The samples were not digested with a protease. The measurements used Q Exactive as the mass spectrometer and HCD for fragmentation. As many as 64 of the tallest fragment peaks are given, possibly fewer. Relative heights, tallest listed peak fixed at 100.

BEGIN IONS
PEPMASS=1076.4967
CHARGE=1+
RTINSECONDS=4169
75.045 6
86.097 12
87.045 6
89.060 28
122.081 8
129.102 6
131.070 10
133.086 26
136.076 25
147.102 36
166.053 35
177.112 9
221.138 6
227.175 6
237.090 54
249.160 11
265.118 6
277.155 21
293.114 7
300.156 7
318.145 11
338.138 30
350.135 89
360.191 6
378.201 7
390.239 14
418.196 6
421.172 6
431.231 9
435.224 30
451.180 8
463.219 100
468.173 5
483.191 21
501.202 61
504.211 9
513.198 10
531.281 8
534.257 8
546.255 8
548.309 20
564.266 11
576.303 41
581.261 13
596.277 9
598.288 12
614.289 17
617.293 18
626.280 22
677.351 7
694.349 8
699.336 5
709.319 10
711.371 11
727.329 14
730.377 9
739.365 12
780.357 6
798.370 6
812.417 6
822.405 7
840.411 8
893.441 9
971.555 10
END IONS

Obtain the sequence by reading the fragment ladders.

From precursor m/z 1076.4967 and charge 1+, the neutral mass comes to 1075.489 Da.

y series, C-terminal residue first, counted from water plus a proton (19.018):
y1 166.053: +147.035 = M(+15.99)
y2 237.090: +71.037 = A
y3 338.138: +101.048 = T
y4 501.202: +163.064 = Y
y5 614.289: +113.087 = L/I
From the last y ion to the intact peptide (MH+): 462.21 = a stretch that the mass alone does not identify

The b-ion series, read from the N-terminus, with a start of 1.007 (one proton):
b ion 350.135: +349.128 = a gap, perhaps W + Y
b ion 463.219: +113.084 = L/I
b ion 576.303: +113.084 = L/I
b ion 739.365: +163.062 = Y
b ion 840.411: +101.046 = T
What is left from the last b ion to MH+ less water: 218.08 = a gap, perhaps A + M(+15.99), or M + S

What the steps support is (349.128 Da)LLYTAM[Oxidation]; they leave the rest open. L = Leu or Ile.

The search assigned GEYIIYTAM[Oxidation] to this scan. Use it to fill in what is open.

The gap of 349.128 is GEY, calculated 349.127.
The peptide's calculated mass is 1075.490 Da.

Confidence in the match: 99%
Assigned peaks:
166.053 → y1
237.090 → y2
338.138 → y3
501.202 → y4
614.289 → y5
350.135 → b3
463.219 → b4
576.303 → b5
739.365 → b6
840.411 → b7
483.191 → y4-18
596.277 → y5-18
822.405 → b7-18
893.441 → b8-18
435.224 → a4
548.309 → a5
711.371 → a6
812.417 → a7
227.175 → internal-II
249.160 → internal-YI-28
265.118 → internal-YT
277.155 → internal-YI
293.114 → internal-EY
360.191 → internal-IYT-18
378.201 → internal-IYT
390.239 → internal-YII
86.097 → immonium L/I
136.076 → immonium Y